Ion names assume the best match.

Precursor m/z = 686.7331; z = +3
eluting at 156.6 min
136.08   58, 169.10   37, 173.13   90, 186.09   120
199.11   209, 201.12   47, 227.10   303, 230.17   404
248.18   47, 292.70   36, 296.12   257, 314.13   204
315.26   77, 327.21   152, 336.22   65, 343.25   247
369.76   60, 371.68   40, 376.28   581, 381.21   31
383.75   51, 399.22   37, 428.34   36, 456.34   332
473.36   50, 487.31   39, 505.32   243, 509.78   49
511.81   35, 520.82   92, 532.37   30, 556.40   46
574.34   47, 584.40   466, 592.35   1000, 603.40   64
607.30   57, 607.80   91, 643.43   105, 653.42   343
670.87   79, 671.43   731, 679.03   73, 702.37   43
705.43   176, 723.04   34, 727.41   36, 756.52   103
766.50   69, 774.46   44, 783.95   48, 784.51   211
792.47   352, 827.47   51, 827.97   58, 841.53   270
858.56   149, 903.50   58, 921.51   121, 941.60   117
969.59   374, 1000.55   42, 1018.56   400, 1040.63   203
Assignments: 169.10 (internal-AP) | 173.13 (internal-SI-CO) | 186.09 (internal-GQ) | 199.11 (internal-PE-CO) | 201.12 (internal-SI) | 227.10 (internal-PE) | 230.17 (tag ion) | 296.12 (internal-PES-H2O) | 314.13 (internal-PES) | 315.26 (a1) | 343.25 (b1) | 376.28 (y1) | 428.34 (a2) | 456.34 (b2) | 487.31 (y2-H2O) | 505.32 (y2) | 509.78 (y7^2+) | 556.40 (a3) | 574.34 (y3-H2O) | 584.40 (b3) | 592.35 (y3) | 643.43 (a4) | 653.42 (b4-H2O) | 671.43 (b4) | 705.43 (y4) | 756.52 (a5) | 766.50 (b5-H2O) | 774.46 (y5-H2O) | 784.51 (b5) | 792.47 (y5) | 841.53 (b6) | 903.50 (y6-H2O) | 921.51 (y6) | 941.60 (a7) | 969.59 (b7) | 1000.55 (y7-H2O) | 1018.56 (y7) | 1040.63 (b8)
Plausible peptides:
- (+229.16)-LLQSIGQAPESISEK(+229.16) (99%)
Modified residues: a TMT 6/10/11-plex tag on the N-terminus and a TMT 6/10/11-plex tag on K15 | Chemical formula: C85[13C]8H158N20[15N]2O29 | Theoretical neutral mass: 2057.1774 Da | Share of listed intensity explained: 84% | Cleavages seen: 14 of 14 | Species: Homo sapiens | Precursor neutral mass: 2057.177 Da | Order not shown by the fragments: none

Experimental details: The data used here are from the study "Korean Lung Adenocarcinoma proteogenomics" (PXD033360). The sample was obtained from Homo sapiens. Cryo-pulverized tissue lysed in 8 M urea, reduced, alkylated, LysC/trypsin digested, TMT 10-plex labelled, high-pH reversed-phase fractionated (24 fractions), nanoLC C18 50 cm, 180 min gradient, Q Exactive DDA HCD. Sample details: material: lung tissue; clinical group: never-smoker lung adenocarcinoma without EGFR or ALK alteration; extract: tryptic peptides, high-pH reversed-phase fraction, global proteome; fraction: 8. The proteins were cleaved with trypsin. Spectra were acquired by HCD fragmentation; the instrument was Q Exactive.